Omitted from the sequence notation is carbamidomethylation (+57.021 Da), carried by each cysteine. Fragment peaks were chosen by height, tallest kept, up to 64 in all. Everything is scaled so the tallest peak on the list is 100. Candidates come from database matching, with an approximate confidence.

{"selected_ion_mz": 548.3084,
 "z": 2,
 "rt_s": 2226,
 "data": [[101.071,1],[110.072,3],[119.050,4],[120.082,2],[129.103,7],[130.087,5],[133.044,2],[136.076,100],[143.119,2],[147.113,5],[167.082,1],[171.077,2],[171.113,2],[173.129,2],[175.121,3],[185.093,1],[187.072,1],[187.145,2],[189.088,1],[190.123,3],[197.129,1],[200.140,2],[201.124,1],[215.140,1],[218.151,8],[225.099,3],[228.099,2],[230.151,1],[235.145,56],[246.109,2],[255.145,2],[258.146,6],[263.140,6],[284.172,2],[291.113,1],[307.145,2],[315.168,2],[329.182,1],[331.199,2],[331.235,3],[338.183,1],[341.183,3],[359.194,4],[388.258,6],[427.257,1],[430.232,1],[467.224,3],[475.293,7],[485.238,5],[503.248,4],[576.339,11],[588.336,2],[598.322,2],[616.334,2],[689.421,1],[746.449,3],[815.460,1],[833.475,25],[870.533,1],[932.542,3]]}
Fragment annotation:
mz,ion
147.113,y1 +K
218.151,y2 +A
331.235,y3 +L
388.258,y4 +G
475.293,y5 +S
576.339,y6 +T
689.421,y7 +I
746.449,y8 +G
833.475,y9 +S
932.542,y10 +V
263.140,b2 +YV
129.103,y1-H2O
130.087,y1-NH3
200.140,y2-H2O
201.124,y2-NH3
815.460,y9-H2O
235.145,a2
143.119,int GI-CO
171.077,int TS-H2O
171.113,int GI
187.145,int IT-CO
189.088,int TS
197.129,int IT-H2O
215.140,int IT
228.099,int TSG-H2O
246.109,int TSG
258.146,int SGI
329.182,int SGLA
359.194,int SGIT
136.076,Y immonium
Sequence: YVSGITSGLAK
How sure: 99%
Modifications: none
Molecular formula: C49H82N12O16
Calculated mass: 1094.5972 Da
Error: +4.6 ppm
Share of listed intensity explained: 81%
Bonds covered: 10 of 10
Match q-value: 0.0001

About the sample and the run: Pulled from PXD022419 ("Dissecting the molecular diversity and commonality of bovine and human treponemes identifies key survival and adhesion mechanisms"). Recorded for this sample: organism: Treponema sp. T19; material: cell pellet. Digestion of the proteins employed trypsin. The measurements were made on Q Exactive.